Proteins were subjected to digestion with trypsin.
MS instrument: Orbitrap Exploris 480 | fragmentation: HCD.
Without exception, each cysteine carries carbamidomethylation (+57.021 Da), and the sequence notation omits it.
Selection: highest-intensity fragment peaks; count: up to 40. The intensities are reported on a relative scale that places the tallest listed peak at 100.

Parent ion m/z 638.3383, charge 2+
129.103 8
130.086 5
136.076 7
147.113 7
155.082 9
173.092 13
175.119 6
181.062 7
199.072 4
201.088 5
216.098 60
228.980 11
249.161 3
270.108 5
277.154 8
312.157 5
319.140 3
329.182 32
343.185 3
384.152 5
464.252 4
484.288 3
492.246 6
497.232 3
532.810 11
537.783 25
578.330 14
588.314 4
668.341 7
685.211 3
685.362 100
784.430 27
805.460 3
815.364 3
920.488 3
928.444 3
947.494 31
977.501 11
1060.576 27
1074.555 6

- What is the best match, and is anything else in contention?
  SQLYVPGINER - 99%

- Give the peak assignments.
  - y6, 685.36
- b2, 216.10
- b3, 329.18
- y8, 947.49
- y9, 1060.58
- y7, 784.43
- PG internal, 155.08
- LY internal, 277.15
- y6-NH3, 668.34
- Imm-Y, 136.08
- y1, 175.12
- b4, 492.25
- b3-NH3, 312.16
- b2-NH3, 199.07
- a4, 464.25
- y5, 588.31
- y6++, 343.19
- LY-CO internal, 249.16

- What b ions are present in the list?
  b2, b3 and b4.

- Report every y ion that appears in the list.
  y1, y5, y6, y7, y8 and y9.